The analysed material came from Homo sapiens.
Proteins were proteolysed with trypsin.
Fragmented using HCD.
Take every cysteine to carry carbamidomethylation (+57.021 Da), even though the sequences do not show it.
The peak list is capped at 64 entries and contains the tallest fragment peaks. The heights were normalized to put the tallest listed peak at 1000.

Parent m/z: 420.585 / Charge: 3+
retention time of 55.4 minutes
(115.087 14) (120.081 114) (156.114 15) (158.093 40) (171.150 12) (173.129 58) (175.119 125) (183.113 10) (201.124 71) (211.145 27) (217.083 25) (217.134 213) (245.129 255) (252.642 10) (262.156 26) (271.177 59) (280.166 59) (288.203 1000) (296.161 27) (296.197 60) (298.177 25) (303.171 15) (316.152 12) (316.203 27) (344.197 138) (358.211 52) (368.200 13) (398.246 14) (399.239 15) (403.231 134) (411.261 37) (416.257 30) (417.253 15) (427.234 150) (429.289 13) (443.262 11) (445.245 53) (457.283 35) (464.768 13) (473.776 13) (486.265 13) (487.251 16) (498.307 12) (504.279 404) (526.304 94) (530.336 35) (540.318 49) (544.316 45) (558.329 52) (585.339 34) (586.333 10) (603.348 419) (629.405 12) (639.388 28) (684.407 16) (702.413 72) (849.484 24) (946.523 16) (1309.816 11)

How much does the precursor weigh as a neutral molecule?
1258.733 Da. Working: subtract the proton mass 1.00728 from the m/z, then multiply by 3.

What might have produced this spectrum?
ISLPFVVTDLR [99%]

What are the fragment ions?
y1 = 175.119, y2 = 288.203, y3 = 403.231, y4 = 504.279, y4 2+ = 252.642, y5 = 603.348, y6 = 702.413, y7 = 849.484, y8 2+ = 473.776, b2 = 201.124, b4 = 411.261, b5 = 558.329, y1-NH3 = 158.093, y2-NH3 = 271.177, y4-H2O = 486.265, y4-NH3 = 487.251, y5-H2O = 585.339, y6-H2O = 684.407, y8-H2O 2+ = 464.768, b2-H2O = 183.113, b3-H2O = 296.197, b5-H2O = 540.318, b6-H2O = 639.388, a2 = 173.129, a5 = 530.336, LP internal = 211.145, TD internal = 217.083, PF-CO internal = 217.134, PF internal = 245.129, SLP-H2O internal = 280.166, SLP internal = 298.177, VTD internal = 316.152, PFV internal = 344.197, LPF internal = 358.211, SLPF internal = 445.245, LPFV internal = 457.283, PFVVT internal = 544.316, imm F = 120.081

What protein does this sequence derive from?
DDB1- and CUL4-associated factor 15 (DCAF15, Q66K64), residues 413 to 423.

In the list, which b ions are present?
b2, b4 and b5.

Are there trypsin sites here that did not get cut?
Zero.

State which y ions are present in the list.
y1, y2, y3, y4, y5, y6, y7 and y8.